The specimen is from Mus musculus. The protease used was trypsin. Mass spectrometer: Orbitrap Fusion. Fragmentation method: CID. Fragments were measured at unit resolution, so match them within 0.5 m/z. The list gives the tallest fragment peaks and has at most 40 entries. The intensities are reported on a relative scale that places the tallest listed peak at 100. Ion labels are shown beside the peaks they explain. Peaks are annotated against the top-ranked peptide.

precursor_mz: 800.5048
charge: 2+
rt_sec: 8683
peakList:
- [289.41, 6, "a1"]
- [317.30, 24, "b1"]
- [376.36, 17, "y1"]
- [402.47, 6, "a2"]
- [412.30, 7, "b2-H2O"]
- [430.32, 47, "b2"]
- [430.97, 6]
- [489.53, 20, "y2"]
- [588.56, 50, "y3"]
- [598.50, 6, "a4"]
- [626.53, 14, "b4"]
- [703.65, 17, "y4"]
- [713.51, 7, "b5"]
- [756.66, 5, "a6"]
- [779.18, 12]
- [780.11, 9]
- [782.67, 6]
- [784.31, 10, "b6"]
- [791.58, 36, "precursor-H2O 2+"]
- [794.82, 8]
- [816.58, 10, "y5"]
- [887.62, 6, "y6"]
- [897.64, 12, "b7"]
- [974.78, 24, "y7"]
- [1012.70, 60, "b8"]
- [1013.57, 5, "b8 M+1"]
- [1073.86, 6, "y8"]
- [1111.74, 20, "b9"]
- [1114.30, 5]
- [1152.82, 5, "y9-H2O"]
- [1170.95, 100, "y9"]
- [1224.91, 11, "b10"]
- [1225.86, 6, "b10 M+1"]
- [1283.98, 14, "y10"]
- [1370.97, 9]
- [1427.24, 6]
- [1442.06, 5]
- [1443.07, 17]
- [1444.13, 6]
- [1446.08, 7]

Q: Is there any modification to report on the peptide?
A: Yes, namely a TMT 6/10/11-plex tag on the N-terminus and a TMT 6/10/11-plex tag on K11.

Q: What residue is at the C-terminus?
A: Lysine, written K.

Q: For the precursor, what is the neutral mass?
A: 1598.995 Da [(m/z − 1.00728) × 2].

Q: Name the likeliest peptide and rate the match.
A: [+229.1629]-SLPVSALDVLK[+229.1629] (99%)

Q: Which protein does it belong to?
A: 5-taurinomethyluridine-[tRNA] synthase subunit MTO1, mitochondrial (Mto1, Q923Z3), residues 541 to 551.

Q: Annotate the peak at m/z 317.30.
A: That's b1 at m/z 317.30, in other words the first residue (S), charge 1+.

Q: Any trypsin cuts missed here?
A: Zero.